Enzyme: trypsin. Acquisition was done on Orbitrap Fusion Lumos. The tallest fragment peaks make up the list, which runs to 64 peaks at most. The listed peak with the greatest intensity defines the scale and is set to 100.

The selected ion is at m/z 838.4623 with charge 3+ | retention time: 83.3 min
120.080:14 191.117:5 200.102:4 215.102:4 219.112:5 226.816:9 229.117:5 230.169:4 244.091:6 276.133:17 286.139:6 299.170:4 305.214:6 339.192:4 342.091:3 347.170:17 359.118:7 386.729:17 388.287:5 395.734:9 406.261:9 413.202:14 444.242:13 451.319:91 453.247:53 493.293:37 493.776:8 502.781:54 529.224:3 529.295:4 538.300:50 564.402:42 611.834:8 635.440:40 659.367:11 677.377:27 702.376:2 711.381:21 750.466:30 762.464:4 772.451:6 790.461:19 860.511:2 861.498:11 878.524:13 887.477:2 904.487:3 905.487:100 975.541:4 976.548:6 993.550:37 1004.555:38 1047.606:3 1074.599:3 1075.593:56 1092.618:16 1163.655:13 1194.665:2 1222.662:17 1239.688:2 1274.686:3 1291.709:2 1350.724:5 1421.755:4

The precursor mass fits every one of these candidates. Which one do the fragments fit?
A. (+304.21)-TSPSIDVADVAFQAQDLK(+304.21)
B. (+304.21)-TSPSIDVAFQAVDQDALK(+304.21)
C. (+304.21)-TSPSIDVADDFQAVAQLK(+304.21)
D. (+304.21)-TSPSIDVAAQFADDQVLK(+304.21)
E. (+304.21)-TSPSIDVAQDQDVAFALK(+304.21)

B ((+304.21)-TSPSIDVAFQAVDQDALK(+304.21)). b and y ions matched: 10 for A, 19 for B, 9 for C, 13 for D and 10 for E.

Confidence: almost certain, 99%
Ion assignments: {"b6": 905.487, "y1": 451.319, "b8": 1075.593, "y7-NH3^2": 538.300, "y2": 564.402, "y3": 635.440, "b7": 1004.555, "y6": 993.550, "b2": 493.293, "y4": 750.466, "b4": 677.377, "y10-NH3^2": 711.381, "b5": 790.461, "AFQ internal": 347.170, "FQ internal": 276.133, "b9": 1222.662, "y7": 1092.618, "PSID internal": 413.202, "F immonium": 120.080, "y5": 878.524, "y8": 1163.655, "y5-NH3": 861.498, "b4-H2O": 659.367, "b1": 406.261, "DQD internal": 359.118, "DVA internal": 286.139, "DQ internal": 244.091, "whole tag": 305.214, "b5-H2O": 772.451, "b10": 1350.724, "ID internal": 229.117, "AF internal": 219.112, "AF-CO internal": 191.117, "QA internal": 200.102, "b11": 1421.755, "DV internal": 215.102, "QAV internal": 299.170, "a5": 762.464, "y6-H2O": 975.541, "y7-H2O": 1074.599, "y9-NH3": 1274.686, "a9": 1194.665, "y5-H2O": 860.511, "y9": 1291.709, "b6-H2O": 887.477}